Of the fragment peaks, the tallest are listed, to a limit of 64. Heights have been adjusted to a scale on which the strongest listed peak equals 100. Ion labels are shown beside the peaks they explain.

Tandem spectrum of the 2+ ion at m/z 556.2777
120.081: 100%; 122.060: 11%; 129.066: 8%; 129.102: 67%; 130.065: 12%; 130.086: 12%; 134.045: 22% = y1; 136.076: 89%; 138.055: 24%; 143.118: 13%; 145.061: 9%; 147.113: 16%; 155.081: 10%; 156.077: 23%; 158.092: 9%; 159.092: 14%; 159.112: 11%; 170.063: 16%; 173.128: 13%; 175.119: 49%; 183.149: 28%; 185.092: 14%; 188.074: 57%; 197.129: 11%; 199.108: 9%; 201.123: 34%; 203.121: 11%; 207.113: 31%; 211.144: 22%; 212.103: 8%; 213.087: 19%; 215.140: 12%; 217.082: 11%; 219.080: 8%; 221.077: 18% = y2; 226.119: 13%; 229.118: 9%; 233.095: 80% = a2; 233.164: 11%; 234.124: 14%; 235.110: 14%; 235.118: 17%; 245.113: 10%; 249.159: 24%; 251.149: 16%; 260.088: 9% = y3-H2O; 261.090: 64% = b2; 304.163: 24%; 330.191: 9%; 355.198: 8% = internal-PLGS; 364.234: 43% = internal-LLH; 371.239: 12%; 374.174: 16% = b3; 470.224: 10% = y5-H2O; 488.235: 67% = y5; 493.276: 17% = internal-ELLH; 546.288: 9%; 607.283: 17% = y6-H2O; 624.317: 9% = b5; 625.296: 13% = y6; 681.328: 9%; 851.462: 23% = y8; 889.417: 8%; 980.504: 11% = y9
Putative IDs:
1. MELLHPLGSD (high, 99%)
Modifications: none; Chemical formula: C48H78N12O16S; Calculated monoisotopic mass: 1110.5379 Da; Bonds covered: 7 of 9; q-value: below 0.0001; Protein match: Methylmalonyl-CoA epimerase, mitochondrial (Mcee, Q9D1I5); Position in protein: 98-107; Neutral mass: 1110.541 Da; Cleavage: one end was not made by the enzyme; Residues whose order the peaks leave open: P6-G8

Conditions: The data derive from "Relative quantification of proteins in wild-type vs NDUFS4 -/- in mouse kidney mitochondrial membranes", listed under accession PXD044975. The biological source of the sample is Mus musculus. Conditions of this sample: material: kidney mitochondrial membranes; genotype: wild type; health: healthy; time: age 4-5 weeks. The protein sample was treated with trypsin for digestion. The instrument was Q Exactive HF, and the fragmentation method was HCD.